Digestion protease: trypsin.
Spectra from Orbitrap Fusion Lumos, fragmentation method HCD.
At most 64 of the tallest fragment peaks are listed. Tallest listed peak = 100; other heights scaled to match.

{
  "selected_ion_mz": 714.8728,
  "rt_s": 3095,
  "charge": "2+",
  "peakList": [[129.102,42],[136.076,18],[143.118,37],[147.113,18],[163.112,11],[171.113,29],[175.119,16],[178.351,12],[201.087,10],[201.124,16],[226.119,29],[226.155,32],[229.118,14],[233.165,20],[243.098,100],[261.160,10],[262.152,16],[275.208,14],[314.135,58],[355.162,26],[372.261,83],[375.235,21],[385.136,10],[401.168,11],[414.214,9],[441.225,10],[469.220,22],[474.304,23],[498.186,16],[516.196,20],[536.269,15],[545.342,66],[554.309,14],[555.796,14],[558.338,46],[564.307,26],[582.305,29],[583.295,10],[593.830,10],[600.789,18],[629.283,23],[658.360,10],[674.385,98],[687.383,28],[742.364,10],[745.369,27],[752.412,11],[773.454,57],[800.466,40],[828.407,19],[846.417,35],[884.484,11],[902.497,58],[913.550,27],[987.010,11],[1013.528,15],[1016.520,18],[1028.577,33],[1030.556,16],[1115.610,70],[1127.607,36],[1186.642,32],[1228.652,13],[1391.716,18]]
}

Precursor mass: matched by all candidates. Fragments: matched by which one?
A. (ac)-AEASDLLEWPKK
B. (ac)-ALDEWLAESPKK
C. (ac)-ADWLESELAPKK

The answer is A.

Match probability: 0.99
Assignments: 243.10 b2, 372.26 y3, 1115.61 y9, 314.14 b3, 558.34 y4, 129.10 y1-18, 800.47 y6, 1028.58 y8, 1186.64 y10, 687.38 y5, 913.55 y7, 629.28 b6, 516.20 b5, 147.11 y1, 498.19 b5-18, 275.21 y2, 401.17 b4, 593.83 y10^2+, 742.36 b7
Apparently also in the isolation window: VAPAYHLYTPQEVEAVISR (3+), giving 171.11 b2, 175.12 y1, 262.15 y2, 375.24 y3, 474.30 y4, 545.34 y5, 674.39 y6, 752.41 b7, 773.45 y7, 902.50 y8, 1016.52 b9, 1030.56 y9, 1127.61 y10, 1228.65 y11, 1391.72 y12